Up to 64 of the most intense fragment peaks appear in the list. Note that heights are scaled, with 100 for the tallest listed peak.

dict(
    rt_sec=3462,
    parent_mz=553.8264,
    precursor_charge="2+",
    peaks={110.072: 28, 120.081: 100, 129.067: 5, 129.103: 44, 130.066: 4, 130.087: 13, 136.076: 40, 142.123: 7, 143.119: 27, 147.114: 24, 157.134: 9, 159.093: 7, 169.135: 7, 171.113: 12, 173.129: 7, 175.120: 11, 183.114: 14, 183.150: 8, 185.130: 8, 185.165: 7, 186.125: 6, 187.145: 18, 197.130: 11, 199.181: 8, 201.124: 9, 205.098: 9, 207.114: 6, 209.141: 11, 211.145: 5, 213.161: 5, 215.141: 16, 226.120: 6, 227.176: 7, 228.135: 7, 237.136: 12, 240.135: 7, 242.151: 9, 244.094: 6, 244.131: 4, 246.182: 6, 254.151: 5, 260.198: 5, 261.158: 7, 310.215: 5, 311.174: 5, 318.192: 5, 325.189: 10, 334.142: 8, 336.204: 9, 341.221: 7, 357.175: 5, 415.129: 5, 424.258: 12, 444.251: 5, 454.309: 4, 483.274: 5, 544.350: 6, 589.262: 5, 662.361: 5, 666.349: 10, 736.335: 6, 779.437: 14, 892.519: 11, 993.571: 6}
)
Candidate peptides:
- LTILDQYLK: 99%
Chemical formula: C52H87N11O15
Precursor mass error: -0.1 ppm
Intensity explained: 30%
Bond coverage: 6 of 8
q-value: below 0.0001
Precursor neutral mass: 1105.638 Da
Residues whose order the peaks leave open: D5-Y7
Peak assignments: y1-H2O (129.103); y1-NH3 (130.087); Imm-Y (136.076); y1 (147.114); a2 (187.145); b2-H2O (197.130); b2 (215.141); y2 (260.198); b3-H2O (310.215); y5 (666.349); y6 (779.437); y7 (892.519); y8 (993.571)

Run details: The protein sample was treated with trypsin for digestion. The spectra were recorded with HCD fragmentation.